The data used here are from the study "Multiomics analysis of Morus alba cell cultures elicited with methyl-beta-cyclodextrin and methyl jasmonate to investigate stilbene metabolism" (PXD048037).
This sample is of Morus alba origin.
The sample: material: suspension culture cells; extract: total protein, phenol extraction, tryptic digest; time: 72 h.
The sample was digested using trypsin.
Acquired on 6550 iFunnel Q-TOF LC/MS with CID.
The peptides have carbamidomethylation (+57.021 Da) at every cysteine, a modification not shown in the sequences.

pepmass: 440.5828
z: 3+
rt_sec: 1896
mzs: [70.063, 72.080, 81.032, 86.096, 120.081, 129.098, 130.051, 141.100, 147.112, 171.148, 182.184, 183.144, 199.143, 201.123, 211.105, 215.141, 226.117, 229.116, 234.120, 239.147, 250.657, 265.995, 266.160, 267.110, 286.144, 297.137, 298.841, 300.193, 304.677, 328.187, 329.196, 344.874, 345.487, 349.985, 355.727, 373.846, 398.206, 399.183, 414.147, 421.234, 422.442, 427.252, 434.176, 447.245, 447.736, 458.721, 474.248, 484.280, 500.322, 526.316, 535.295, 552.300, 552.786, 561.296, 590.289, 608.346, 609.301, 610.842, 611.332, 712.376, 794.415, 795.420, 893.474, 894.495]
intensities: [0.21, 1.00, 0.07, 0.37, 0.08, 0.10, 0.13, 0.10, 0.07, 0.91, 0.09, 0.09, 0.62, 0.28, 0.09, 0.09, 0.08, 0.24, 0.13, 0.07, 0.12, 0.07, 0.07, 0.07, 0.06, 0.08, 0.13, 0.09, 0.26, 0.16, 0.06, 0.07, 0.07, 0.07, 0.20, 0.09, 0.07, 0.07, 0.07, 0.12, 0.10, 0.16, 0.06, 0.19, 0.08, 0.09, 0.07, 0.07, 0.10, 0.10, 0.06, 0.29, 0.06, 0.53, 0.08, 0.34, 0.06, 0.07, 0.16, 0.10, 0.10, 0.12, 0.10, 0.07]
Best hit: VVEVVGEPAGVHK (prob. 0.99)
Mods: none; Molecular formula: C59H98N16O18; Calculated monoisotopic mass: 1318.7245 Da; Cleavages seen: 7 of 12; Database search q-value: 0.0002; Protein match: Poly(RC)-binding protein 1 (L484_024555, W9RHP7); Measured neutral mass: 1318.727 Da
Fragment assignments: 147.112 -> y(1)+; 608.346 -> y(6)+; 304.677 -> y(6)++; 794.415 -> y(8)+; 893.474 -> y(9)+; 447.245 -> y(9)++; 561.296 -> y(11)++; 610.842 -> y(12)++; 199.143 -> b(2)+; 328.187 -> b(3)+; 427.252 -> b(4)+; 526.316 -> b(5)+; 712.376 -> b(7)+; 266.160 -> y(2)-H2O+; 552.300 -> y(11)-H2O++; 552.786 -> y(11)-NH3++; 171.148 -> a(2)+; 300.193 -> a(3)+; 201.123 -> int. VE-CO; 211.105 -> int. VE-H2O; 226.117 -> int. PAG; 229.116 -> int. VE; 70.063 -> immonium P; 72.080 -> immonium V